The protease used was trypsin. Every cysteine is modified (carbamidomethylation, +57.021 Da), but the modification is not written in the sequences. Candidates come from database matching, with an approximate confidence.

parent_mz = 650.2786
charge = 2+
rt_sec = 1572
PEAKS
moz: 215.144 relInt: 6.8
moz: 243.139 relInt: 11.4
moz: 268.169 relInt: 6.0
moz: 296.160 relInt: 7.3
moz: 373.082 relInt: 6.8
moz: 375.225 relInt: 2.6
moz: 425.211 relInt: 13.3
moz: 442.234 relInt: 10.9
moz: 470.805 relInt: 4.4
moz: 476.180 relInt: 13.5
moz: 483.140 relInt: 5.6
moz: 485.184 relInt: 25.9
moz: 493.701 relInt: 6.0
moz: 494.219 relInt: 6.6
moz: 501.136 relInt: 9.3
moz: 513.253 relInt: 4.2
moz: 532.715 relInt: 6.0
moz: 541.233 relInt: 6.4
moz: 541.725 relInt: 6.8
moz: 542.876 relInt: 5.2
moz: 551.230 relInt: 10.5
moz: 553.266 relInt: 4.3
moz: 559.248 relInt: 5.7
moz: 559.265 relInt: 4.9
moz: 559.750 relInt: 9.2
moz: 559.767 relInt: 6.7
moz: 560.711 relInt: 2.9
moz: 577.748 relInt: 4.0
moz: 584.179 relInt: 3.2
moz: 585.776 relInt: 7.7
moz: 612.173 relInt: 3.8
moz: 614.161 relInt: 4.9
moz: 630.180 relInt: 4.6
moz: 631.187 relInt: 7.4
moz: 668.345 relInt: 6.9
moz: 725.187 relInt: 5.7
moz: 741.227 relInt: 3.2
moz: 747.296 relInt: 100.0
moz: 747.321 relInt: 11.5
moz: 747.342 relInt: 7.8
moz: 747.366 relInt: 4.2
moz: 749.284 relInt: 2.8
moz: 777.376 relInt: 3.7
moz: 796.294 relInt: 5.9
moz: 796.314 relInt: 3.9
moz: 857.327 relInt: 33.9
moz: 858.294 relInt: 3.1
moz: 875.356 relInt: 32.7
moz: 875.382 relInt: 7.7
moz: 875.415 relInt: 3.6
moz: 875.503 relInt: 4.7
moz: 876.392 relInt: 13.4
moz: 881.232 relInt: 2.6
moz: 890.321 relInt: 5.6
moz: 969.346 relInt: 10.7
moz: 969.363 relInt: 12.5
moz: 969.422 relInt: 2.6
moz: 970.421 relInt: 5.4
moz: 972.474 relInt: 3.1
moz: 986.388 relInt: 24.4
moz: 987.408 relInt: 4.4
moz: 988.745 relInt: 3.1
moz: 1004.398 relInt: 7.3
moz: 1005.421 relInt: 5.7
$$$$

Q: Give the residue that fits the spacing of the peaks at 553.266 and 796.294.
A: Delta = 243.028; match: tyrosine (Y) with phosphorylation (residue mass 243.030).

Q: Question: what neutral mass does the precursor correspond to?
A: With 1.00728 as the proton mass, (m/z − 1.00728) × 2 = 1298.543 Da.

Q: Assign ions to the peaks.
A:
m/z 375.225: y3
m/z 747.296: y5
m/z 875.356: y6
m/z 1004.398: y7
m/z 559.248: y8²⁺
m/z 296.160: b3
m/z 425.211: b4
m/z 553.266: b5
m/z 796.294: b6
m/z 986.388: y7-H2O
m/z 493.701: y7-H2O²⁺
m/z 268.169: a3
m/z 442.234: internal-ALEQ
m/z 630.180: internal-EQY[Phospho]E

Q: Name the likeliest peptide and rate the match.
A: [Gln->pyro-Glu]-QALEQY[Phospho]EEVK
Estimated confidence: high, 99%

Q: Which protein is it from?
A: Switch-associated protein 70 (SWAP70, Q9UH65), residues 512 to 521.

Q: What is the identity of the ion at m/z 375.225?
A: m/z 375.225 corresponds to y3, i.e. the last 3 residues (EVK), charge 1+.

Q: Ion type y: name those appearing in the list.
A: y3, y5, y6, y7 and y8.